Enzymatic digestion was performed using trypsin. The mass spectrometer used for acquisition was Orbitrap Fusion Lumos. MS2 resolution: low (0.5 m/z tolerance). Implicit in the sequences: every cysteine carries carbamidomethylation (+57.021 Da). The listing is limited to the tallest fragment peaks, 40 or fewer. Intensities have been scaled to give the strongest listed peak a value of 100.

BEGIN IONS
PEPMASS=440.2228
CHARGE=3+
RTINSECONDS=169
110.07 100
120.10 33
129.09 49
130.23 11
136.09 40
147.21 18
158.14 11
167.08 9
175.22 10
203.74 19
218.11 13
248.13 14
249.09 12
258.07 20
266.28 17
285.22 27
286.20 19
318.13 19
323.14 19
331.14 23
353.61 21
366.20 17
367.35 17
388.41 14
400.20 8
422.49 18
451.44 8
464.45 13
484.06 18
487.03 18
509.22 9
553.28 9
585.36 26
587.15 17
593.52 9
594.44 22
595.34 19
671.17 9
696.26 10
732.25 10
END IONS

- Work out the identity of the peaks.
  y1 147.21; y2 218.11; y4 484.06; y5 585.36; y6 732.25; b2 266.28; b3 323.14; b8^2 487.03; y1-18 129.09; b2-18 248.13; b10^2 or b5 587.15; H immonium 110.07; F immonium 120.10; Y immonium 136.09

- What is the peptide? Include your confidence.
  1) HKGTYFTHEAK (99%)

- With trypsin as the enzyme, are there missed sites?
  Cleavage did not occur after K2; the total is 1.

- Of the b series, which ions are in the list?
  b2, b3 and b8.

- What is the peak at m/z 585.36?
  You are looking at y5 at m/z 585.36, which corresponds to the last 5 residues (THEAK), charge 1+.